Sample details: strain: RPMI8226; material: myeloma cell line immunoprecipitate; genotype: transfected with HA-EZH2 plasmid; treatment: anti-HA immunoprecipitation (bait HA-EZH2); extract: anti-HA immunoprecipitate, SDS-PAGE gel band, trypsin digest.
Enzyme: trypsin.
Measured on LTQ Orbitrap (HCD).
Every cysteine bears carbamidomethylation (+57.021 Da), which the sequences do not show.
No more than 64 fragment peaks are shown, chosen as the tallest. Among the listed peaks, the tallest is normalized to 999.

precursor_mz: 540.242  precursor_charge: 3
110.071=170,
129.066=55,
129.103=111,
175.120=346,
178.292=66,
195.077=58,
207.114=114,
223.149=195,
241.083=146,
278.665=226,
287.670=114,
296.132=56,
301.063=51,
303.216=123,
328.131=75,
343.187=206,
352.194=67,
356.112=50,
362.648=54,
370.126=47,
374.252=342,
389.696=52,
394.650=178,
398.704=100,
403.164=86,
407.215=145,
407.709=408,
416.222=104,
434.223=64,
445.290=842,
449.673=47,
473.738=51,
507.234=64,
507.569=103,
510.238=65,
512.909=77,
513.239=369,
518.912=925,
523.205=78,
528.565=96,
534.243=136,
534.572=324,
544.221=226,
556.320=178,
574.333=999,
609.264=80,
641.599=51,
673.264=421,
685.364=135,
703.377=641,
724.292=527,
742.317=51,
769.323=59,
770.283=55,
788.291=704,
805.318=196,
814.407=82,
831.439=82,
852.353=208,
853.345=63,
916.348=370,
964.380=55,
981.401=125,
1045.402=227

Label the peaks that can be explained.
175.120 y1; 195.077 b2-CH4SO; 223.149 y4 2+; 278.665 y5-H2O 2+; 287.670 y5 2+; 303.216 y2; 328.131 b5-H2O 2+; 343.187 y6-H2O 2+; 352.194 y6 2+; 374.252 y3; 394.650 b6 2+; 407.215 y7-H2O 2+; 407.709 y7-NH3 2+; 416.222 y7 2+; 445.290 y4; 449.673 b7-H2O 2+; 473.738 y8 2+; 518.912 p-CH4SO 3+; 523.205 b8 2+; 534.243 p-H2O 3+; 534.572 p-NH3 3+; 544.221 b4; 556.320 y5-H2O; 574.333 y5; 609.264 b5-CH4SO; 673.264 b5; 685.364 y6-H2O; 703.377 y6; 724.292 b6-CH4SO; 770.283 b6-H2O; 788.291 b6; 814.407 y7-NH3; 831.439 y7; 852.353 b7-CH4SO; 916.348 b7; 981.401 b8-CH4SO; 1045.402 b8

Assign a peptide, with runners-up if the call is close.
(-17.03)-QM(+15.99)REEDQEEAAKR
Match confidence: confident

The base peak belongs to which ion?
The ion at m/z 574.333 is y5, corresponding to the last 5 residues (EAAKR), charge 1+.

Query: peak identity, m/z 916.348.
Identity of m/z 916.348: b7 - the first 7 residues (QMREEDQ), charge 1+.

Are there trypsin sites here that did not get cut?
2 in total, after R3 and K12.

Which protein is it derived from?
Ribosome biogenesis regulatory protein homolog (RRS1, Q15050), residues 291 to 303.